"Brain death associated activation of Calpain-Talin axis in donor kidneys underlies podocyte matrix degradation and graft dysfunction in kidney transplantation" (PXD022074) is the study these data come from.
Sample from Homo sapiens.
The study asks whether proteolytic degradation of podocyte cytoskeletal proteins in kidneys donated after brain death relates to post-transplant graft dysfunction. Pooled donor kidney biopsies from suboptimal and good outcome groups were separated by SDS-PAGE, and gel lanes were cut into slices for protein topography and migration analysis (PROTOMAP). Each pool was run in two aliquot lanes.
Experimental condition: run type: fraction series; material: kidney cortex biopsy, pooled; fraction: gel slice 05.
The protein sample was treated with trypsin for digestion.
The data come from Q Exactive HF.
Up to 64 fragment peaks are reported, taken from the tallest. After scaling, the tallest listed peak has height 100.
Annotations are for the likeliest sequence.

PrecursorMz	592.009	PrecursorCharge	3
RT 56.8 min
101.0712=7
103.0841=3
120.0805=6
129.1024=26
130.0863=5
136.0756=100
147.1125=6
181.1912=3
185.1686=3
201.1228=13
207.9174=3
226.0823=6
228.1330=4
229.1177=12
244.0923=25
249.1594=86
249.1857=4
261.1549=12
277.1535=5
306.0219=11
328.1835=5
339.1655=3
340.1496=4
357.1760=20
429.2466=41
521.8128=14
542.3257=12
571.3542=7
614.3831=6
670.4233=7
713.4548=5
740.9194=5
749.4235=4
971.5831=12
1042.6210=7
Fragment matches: 147.1125 y1, 261.1549 y2, 429.2466 y4, 542.3257 y5, 670.4233 y6, 971.5831 y9, 1042.6210 y10, 521.8128 y10^2+, 571.3542 y11^2+, 749.4235 y14^2+, 277.1535 b2, 129.1024 y1-H2O, 130.0863 y1-NH3, 740.9194 y14-NH3^2+, 249.1594 a2, 201.1228 DI-CO internal, 229.1177 DI internal, 244.0923 QD internal, 328.1835 DIV internal, 357.1760 IQD internal, 101.0712 Imm-Q, 136.0756 Imm-Y
Matches:
- YIQDIVASTLKLPANK	0.99
Mods: none
Molecular formula: C81H136N20O24
Share of listed intensity explained: 87%
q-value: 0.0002
Source protein: Aldehyde oxidase (AOX1, Q06278)
Taxon: Homo sapiens
Measured neutral mass: 1773.005 Da
Residues the ladder does not order: Y1-I2, Q3-I5, S8-L10, P13-A14